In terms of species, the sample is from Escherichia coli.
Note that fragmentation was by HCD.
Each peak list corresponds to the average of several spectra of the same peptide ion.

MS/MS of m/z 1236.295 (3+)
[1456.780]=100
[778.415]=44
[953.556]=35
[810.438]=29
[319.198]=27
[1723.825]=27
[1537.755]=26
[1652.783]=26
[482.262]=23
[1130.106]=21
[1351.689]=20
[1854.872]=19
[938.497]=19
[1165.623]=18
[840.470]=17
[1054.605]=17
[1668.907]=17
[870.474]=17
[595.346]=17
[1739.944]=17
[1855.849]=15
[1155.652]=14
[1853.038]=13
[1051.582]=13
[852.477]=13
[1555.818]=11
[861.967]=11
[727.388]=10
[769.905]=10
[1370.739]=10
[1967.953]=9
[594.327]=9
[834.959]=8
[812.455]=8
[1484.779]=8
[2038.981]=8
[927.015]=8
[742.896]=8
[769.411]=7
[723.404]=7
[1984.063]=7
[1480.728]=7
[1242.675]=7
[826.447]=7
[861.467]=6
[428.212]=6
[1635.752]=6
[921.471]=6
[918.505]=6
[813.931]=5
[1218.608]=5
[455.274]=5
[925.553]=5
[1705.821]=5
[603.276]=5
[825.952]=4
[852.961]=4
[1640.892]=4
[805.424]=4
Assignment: RLANSGQLLTTSQNALALMADGEDANLQSQLYTAK, 0.99
Calculated mass: 3705.8632 Da; Species: Escherichia coli
Peaks accounted for: 319.198: y3; 455.274: b4; 482.262: y4; 595.346: y5; 723.404: y6; 727.388: b7; 742.896: b14^2; 769.411: b15-18^2; 769.905: b15-17^2; 778.415: b15^2; 810.438: y7; 825.952: b16-18^2; 826.447: b16-17^2; 834.959: b16^2; 840.470: b8; 861.467: b17-18^2; 861.967: b17-17^2; 870.474: b17^2; 918.505: b18-17^2; 921.471: y8-17; 925.553: a9; 927.015: b18^2; 938.497: y8; 953.556: b9; 1051.582: y9; 1054.605: b10; 1155.652: b11; 1165.623: y10; 1242.675: b12; 1351.689: y12; 1370.739: b13; 1456.780: a14; 1480.728: y13; 1484.779: b14; 1537.755: y14; 1555.818: b15; 1635.752: y15-17; 1640.892: a16; 1652.783: y15; 1668.907: b16; 1705.821: y16-18; 1723.825: y16; 1739.944: b17; 1853.038: b18; 1854.872: y17; 1855.849: y17 iso1; 1967.953: y18; 1984.063: b19; 2038.981: y19